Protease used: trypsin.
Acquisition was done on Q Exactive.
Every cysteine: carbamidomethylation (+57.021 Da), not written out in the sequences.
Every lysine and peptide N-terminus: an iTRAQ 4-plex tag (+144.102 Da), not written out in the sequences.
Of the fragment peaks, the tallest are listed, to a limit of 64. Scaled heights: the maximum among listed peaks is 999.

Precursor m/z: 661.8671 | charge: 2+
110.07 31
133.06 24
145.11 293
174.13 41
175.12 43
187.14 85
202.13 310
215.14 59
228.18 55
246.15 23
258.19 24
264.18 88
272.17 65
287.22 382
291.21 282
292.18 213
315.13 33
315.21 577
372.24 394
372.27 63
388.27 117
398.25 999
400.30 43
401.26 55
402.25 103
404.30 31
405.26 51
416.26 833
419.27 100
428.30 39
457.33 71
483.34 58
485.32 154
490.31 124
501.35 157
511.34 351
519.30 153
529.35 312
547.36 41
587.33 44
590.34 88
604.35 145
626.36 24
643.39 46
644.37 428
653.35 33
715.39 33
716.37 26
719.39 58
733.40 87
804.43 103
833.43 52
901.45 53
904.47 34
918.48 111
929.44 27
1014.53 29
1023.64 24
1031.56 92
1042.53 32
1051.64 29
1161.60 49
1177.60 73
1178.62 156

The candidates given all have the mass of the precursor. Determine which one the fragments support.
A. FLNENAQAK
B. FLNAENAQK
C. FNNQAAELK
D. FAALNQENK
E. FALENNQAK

The answer is B. Matches (b and y ions) = 9 for A, 15 for B, 5 for C, 5 for D and 7 for E.

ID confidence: 0.99
Interpreted peaks: 145.11 is intact tag, 291.21 is y(1), 292.18 is b(1), 519.30 is b(3), 604.35 is y(4), 490.31 is y(3), 918.48 is y(7), 402.25 is y(2)-NH3, 804.43 is y(6), 419.27 is y(2), 1031.56 is y(8), 590.34 is b(4), 264.18 is a(1), 733.40 is y(5), 719.39 is b(5), 401.26 is y(2)-H2O, 901.45 is y(7)-NH3, 833.43 is b(6), 405.26 is b(2), 587.33 is y(4)-NH3, 904.47 is b(7), 715.39 is y(5)-H2O, 315.13 is NAE internal, 653.35 is prec-NH3++, 1014.53 is y(8)-NH3, 716.37 is y(5)-NH3